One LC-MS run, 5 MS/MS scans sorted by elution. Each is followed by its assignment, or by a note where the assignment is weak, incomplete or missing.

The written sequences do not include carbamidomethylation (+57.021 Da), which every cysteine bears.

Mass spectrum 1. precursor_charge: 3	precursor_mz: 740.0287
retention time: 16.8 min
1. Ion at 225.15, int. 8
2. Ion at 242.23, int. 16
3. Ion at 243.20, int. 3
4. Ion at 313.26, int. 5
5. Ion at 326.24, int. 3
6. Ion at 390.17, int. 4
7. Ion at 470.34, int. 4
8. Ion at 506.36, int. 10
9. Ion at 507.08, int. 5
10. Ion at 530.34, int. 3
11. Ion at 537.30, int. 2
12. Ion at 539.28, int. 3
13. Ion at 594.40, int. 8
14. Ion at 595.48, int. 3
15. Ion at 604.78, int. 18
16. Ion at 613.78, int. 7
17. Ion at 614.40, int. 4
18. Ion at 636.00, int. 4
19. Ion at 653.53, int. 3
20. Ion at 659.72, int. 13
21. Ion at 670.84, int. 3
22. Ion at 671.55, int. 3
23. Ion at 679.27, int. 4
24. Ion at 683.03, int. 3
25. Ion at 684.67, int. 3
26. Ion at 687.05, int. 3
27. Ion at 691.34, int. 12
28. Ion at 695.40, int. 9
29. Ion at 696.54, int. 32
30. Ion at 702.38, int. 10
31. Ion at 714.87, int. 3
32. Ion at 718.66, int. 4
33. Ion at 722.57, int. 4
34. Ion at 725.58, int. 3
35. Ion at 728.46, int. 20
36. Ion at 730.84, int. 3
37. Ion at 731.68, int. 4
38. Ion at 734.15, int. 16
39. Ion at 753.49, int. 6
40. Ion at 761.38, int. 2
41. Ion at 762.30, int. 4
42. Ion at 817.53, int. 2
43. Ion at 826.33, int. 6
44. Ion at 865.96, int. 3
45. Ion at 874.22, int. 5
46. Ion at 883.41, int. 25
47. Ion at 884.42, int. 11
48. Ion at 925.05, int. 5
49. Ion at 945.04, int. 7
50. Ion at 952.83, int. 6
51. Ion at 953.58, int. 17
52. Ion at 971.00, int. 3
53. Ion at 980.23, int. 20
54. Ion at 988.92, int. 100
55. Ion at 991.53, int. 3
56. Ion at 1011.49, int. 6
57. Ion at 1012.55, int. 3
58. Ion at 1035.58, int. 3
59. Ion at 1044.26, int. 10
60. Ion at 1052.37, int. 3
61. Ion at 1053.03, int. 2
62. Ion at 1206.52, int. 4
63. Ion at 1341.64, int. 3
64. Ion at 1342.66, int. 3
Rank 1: LQAGTNKYDSQKGMTGFGTGR at M+1 (prob. 0.75) / LQAGTNKYDSQ[Deamidated]KGMTGFGTGR (prob. 0.20)
Source protein: Protein unc-87 (unc-87, P37806)
Annotated peaks for the first candidate: 225.15: b2-NH3 | 242.23: b2 | 313.26: b3 | 390.17: y4 | 506.36: y10^2 | 537.30: y5 | 594.40: y6 | 595.48: y6 M+1 | 613.78: y12^2 | 659.72: y19^3 or b12-NH3^2 | 671.55: y13^2 | 695.40: y7 | 696.54: b13^2 | 702.38: y20^3 | 734.15: prec-H2O^3 | 883.41: y9 | 884.42: y9 M+1 | 980.23: y19-NH3^2 | 988.92: y19^2 | 991.53: b9 | 1011.49: y10 | 1012.55: y10 M+1 | 1044.26: y20-NH3^2 | 1206.52: b11 | 1341.64: y13

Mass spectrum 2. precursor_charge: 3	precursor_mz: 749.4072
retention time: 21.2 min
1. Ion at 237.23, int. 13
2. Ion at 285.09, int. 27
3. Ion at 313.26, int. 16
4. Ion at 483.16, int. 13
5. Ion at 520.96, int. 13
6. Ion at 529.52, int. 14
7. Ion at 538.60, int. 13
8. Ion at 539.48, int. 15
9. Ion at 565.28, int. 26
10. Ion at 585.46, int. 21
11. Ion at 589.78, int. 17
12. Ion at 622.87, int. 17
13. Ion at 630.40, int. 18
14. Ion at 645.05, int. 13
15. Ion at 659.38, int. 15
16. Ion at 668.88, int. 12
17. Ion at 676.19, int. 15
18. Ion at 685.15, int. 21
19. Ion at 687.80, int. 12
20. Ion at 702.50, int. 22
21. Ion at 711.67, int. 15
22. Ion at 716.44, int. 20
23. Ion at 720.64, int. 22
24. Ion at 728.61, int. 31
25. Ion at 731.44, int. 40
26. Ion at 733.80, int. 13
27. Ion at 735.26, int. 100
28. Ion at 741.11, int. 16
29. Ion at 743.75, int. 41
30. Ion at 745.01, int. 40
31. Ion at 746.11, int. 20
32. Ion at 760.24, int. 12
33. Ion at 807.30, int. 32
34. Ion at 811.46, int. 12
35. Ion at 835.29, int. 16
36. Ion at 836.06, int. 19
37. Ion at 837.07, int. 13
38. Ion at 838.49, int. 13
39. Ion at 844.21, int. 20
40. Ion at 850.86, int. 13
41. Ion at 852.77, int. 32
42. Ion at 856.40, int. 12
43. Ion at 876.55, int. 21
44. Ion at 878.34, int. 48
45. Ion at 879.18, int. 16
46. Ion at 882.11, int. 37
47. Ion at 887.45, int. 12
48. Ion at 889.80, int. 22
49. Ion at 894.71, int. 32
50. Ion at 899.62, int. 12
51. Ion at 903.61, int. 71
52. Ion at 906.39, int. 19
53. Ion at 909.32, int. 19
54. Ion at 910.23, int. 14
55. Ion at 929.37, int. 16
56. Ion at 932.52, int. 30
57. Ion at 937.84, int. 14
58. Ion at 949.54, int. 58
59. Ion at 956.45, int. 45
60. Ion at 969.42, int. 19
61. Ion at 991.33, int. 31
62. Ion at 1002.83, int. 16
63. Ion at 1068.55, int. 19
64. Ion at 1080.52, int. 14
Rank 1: AAGLKPTQAMVTKAAGQEFK[Carbamyl]R (prob. 0.80)
Annotated peaks: 313.26: b4 | 585.46: b12^2 or b18^3 | 589.78: y10^2 | 685.15: b14^2 | 720.64: b15^2 | 807.30: y6 | 838.49: b9 | 878.34: y7 | 879.18: y7 M+1 | 903.61: y16^2 | 949.54: y8 | 969.42: b10 | 1068.55: b11

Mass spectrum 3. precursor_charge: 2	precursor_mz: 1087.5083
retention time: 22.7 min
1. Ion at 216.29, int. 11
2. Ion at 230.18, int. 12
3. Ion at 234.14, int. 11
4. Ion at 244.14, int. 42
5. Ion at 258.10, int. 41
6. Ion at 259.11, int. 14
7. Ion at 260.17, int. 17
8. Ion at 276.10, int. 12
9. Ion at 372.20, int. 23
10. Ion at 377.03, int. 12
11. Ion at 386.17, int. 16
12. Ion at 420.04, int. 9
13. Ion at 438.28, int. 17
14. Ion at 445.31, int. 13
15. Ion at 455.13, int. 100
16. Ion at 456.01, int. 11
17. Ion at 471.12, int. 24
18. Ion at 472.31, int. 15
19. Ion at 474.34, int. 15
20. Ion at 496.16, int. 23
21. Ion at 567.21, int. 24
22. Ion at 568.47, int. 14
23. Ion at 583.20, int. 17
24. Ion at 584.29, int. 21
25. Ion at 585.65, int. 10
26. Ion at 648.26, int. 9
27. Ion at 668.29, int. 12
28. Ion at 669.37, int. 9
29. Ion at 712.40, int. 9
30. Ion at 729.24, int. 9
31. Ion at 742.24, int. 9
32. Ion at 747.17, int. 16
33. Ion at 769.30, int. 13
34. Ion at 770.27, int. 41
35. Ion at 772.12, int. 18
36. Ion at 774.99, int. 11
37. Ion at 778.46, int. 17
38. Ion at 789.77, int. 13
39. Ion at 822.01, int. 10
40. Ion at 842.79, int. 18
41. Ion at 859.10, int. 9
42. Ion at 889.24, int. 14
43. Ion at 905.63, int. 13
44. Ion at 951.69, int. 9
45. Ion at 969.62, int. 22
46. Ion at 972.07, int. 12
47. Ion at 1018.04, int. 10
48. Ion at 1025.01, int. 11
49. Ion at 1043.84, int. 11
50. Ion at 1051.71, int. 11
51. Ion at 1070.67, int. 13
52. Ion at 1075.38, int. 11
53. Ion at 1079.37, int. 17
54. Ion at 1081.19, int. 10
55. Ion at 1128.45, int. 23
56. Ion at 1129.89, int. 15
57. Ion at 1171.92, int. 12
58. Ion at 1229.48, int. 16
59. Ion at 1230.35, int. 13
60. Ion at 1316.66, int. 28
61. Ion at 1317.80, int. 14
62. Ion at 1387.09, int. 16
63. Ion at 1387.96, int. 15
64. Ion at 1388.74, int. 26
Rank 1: AWNTQGEASTSATVTTAGYEK at M+1 (prob. 0.99)
Bonds covered: 8 of 20 | Source protein: Kettin homolog (ketn-1, V6CLP5) | Stretches of unproven order: T4-A12, T13-T15, G18-Y19, E20-K21
Annotated peaks: 230.18: a2 | 258.10: b2 | 276.10: y2 | 372.20: b3 | 445.31: a4 | 455.13: b4-H2O | 456.01: b4-H2O M+1 | 496.16: y4 | 567.21: y5 | 583.20: b5-H2O | 584.29: b5-NH3 | 668.29: y6 | 769.30: y7 or b7-H2O | 770.27: b7-NH3 | 969.62: y9 | 1051.71: y20^2

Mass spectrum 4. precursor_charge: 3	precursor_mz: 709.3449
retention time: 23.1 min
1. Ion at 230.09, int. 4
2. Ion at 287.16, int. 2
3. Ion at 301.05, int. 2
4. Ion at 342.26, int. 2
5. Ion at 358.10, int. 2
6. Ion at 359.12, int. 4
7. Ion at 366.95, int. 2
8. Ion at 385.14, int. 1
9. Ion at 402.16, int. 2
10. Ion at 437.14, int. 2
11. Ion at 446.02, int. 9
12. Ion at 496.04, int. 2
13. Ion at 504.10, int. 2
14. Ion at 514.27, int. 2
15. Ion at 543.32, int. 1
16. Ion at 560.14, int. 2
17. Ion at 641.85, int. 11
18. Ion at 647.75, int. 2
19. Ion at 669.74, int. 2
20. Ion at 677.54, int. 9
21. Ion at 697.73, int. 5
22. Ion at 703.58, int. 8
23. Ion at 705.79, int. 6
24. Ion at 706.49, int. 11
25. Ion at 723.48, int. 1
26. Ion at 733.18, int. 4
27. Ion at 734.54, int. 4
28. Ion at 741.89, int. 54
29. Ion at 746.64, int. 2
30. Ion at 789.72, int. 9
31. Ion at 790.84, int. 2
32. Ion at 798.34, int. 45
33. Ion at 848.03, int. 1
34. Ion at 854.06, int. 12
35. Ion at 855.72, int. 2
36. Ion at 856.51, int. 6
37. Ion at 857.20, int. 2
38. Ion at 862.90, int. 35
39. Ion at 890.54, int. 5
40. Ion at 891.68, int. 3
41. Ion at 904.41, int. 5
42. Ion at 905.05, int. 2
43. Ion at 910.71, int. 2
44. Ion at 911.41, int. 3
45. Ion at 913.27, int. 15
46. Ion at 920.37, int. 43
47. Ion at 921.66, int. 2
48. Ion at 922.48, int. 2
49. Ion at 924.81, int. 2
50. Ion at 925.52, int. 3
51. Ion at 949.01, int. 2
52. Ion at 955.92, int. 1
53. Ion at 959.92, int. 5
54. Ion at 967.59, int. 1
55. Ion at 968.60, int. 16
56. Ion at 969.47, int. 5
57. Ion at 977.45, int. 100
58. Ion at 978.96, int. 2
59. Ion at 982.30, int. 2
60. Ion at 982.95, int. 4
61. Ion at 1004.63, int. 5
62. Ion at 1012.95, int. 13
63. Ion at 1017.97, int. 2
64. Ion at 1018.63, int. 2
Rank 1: TANDELAEYLDSTRREN[Deamidated]K (prob. 0.90)
Precursor error: +9.6 ppm | Bonds covered: 8 of 17 | Source protein: Myosin-3 (myo-3, P12844) | Stretches of unproven order: Y9-K18
Annotated peaks: 402.16: b4 | 641.85: y10^2 | 706.49: y11^2 | 741.89: y12^2 | 798.34: y13^2 | 854.06: y14-H2O^2 | 862.90: y14^2 | 920.37: y15^2 | 968.60: y16-H2O^2 | 977.45: y16^2 | 1012.95: y17^2

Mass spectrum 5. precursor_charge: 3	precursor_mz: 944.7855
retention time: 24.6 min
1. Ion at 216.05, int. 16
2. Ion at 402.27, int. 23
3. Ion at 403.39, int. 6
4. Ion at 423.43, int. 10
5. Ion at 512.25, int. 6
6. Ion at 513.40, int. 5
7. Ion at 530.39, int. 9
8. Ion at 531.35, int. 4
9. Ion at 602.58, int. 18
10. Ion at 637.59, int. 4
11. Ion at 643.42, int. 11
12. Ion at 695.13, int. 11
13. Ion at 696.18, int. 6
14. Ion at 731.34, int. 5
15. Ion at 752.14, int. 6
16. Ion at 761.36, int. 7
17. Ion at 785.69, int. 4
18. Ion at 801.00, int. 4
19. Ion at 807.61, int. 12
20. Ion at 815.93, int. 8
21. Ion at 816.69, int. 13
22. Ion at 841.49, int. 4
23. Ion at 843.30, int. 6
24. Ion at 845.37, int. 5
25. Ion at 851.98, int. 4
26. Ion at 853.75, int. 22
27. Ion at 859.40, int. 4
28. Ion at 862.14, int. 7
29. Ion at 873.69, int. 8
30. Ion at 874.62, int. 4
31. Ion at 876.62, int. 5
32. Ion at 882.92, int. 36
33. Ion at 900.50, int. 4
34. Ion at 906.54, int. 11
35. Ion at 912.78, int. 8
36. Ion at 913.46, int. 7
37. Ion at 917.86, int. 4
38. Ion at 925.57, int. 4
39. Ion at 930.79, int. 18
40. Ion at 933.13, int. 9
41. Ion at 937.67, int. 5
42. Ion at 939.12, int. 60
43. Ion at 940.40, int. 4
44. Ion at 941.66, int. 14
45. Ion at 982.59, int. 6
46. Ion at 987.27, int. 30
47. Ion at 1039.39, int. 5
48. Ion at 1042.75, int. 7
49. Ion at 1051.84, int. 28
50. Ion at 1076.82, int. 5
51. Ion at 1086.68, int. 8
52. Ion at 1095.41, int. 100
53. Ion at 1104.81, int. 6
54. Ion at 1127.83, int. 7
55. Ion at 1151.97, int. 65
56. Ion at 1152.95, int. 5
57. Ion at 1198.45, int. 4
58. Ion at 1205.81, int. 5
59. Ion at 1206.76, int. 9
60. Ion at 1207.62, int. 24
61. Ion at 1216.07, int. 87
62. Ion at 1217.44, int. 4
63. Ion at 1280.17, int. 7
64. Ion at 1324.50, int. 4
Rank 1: DASKQLSELNDQLADN[Deamidated]EDRTADVQR (prob. 0.30) / DASKQLSELNDQLADNEDRTADVQR at M+1 (prob. 0.30) / DASKQLSELNDQ[Deamidated]LADNEDRTADVQR (prob. 0.15) / DASKQLSELN[Deamidated]DQLADNEDRTADVQR (prob. 0.10)
Source protein: Myosin-4 (unc-54, P02566)
Annotated peaks for the first candidate: 402.27: y3 or b4 | 423.43: y7^2 | 512.25: b5-H2O | 530.39: b5 | 531.35: b5 M+1 | 643.42: b6 | 807.61: y14-H2O^2 | 816.69: y14^2 | 841.49: b8-H2O | 859.40: b8 | 882.92: y23^3 | 906.54: y24^3 | 930.79: y16^2 | 939.12: prec-H2O^3 | 987.27: y17^2 | 1051.84: y18^2 | 1086.68: b10 or y19-H2O^2 | 1095.41: y19^2 | 1151.97: y20^2 | 1216.07: b22^2 or y21^2 | 1280.17: y22^2

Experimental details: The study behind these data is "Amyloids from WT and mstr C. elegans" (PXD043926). The sample was prepared from Caenorhabditis elegans. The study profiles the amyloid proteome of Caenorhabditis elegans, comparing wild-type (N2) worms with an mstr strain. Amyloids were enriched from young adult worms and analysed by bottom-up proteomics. Young adult worms homogenized in NP-40 lysis buffer, Benzonase-treated; insoluble pellet washed, amyloids recovered in water washes and salted out with 200 mM NaCl; trypsin and chymotrypsin digestion; Orbitrap Fusion Lumos LC-MS/MS. Proteins were proteolysed with trypsin. The instrument was Orbitrap Fusion Lumos, and the fragmentation method was HCD. Expect fragment mass errors of up to 0.5 m/z.